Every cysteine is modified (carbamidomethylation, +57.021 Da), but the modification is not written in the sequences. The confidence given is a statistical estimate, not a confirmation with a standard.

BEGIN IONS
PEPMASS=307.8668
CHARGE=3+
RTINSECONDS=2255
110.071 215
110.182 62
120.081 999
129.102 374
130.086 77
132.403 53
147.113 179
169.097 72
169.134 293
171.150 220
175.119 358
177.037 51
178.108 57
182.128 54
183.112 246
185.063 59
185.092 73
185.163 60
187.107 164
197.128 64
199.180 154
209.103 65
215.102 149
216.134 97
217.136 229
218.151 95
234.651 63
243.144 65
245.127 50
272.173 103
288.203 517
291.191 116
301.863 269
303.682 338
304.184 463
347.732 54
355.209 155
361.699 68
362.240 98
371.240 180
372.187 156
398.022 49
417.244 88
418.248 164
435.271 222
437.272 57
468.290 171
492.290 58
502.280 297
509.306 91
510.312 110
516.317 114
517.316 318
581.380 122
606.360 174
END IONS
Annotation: 147.113 [y(1) +K], 218.151 [y(2) +A], 355.209 [y(3) +H], 178.108 [y(3)++], 468.290 [y(4) +L], 234.651 [y(4)++], 581.380 [y(5) +L], 291.191 [y(5)++], 347.732 [y(6)++ +I], 129.102 [y(1)-H2O], 130.086 [y(1)-NH3], 437.272 [b(4)-NH3], 301.863 [precursor-H2O+++], 110.071 [immonium H]
Candidate sequences: {"QVILLHAK": 0.99}
Formula: C43H76N12O10 | Precursor error: -2.3 ppm | Matched intensity: 22% | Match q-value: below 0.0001 | Species: Cricetulus griseus | Observed mass: 920.579 Da

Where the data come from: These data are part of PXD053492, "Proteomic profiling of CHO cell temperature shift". organism=Cricetulus griseus. Sample conditions: strain: CHO-K1 (monoclonal antibody producing); material: cells; medium: SFM-II; treatment: 37 °C (no shift). Protease: trypsin. Acquisition: HCD on Orbitrap Eclipse.